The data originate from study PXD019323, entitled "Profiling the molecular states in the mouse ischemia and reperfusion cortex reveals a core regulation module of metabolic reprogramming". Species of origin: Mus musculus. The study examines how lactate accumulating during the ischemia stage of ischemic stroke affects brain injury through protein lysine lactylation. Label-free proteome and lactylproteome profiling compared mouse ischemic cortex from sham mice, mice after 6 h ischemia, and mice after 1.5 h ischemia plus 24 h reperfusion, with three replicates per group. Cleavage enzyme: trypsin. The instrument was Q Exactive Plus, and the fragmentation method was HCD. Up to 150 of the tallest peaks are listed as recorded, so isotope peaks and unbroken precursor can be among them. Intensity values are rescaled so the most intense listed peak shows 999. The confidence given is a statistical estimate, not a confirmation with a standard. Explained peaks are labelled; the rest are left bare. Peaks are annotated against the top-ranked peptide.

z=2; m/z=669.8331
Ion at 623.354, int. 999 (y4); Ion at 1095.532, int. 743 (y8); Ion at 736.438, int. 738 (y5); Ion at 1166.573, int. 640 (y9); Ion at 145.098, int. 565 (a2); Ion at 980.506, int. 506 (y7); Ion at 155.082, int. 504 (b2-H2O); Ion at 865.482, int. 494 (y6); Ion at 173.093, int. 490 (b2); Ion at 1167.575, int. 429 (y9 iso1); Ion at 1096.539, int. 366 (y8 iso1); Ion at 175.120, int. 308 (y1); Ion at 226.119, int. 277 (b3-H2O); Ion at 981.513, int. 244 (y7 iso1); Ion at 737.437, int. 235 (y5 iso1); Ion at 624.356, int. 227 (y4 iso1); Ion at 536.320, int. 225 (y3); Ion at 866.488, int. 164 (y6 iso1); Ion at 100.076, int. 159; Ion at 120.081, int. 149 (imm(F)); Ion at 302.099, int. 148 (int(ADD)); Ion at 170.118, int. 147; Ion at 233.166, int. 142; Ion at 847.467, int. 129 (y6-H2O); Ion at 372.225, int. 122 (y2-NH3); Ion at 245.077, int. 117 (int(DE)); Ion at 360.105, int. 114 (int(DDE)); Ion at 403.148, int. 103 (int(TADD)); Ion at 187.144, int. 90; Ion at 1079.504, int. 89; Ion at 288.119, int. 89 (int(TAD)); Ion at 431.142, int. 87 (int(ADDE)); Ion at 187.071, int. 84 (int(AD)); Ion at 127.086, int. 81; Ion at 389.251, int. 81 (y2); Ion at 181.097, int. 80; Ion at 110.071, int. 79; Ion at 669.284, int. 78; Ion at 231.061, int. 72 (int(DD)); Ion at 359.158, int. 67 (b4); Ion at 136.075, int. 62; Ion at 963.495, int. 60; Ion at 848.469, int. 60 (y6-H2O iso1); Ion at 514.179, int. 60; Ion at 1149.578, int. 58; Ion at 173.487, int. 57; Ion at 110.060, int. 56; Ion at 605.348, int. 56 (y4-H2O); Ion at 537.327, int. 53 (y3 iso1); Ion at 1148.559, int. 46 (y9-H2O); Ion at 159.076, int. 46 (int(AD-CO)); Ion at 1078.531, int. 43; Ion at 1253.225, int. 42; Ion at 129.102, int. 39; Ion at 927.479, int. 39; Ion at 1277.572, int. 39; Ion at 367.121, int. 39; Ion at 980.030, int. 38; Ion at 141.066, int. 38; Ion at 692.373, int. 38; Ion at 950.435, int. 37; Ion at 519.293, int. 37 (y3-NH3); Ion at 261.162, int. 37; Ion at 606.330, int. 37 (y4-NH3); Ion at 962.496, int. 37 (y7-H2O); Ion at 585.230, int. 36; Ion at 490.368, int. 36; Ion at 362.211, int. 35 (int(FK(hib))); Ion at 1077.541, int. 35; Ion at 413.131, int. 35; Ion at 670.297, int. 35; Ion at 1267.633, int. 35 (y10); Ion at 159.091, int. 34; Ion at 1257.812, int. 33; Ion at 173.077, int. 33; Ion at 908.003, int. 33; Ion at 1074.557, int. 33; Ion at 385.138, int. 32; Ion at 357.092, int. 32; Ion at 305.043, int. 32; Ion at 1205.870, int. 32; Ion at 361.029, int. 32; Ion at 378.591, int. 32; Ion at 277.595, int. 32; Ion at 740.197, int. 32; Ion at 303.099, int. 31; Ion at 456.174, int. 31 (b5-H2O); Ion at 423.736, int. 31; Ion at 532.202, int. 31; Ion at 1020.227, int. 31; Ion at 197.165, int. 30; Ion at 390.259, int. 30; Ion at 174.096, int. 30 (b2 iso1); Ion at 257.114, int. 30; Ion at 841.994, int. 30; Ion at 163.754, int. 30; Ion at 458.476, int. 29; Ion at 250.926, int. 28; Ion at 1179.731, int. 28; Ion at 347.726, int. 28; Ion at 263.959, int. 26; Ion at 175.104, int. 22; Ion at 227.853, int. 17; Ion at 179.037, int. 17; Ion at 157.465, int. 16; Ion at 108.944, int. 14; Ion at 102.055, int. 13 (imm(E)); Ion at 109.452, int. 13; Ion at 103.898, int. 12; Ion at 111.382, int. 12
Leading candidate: ATADDELSFK(hib)R
Confidence in the match: fairly confident
Also possible: n/a
PTMs: hydroxyisobutyrylation on K10
Elemental formula: C57H91N15O22
Precursor error: +4.0 ppm
Cleavages seen: 10 of 10
From protein: Growth factor receptor-bound protein 2 (Grb2, Q60631)
Residues: 11-21
Observed mass: 1337.652 Da
Residues whose order the peaks leave open: none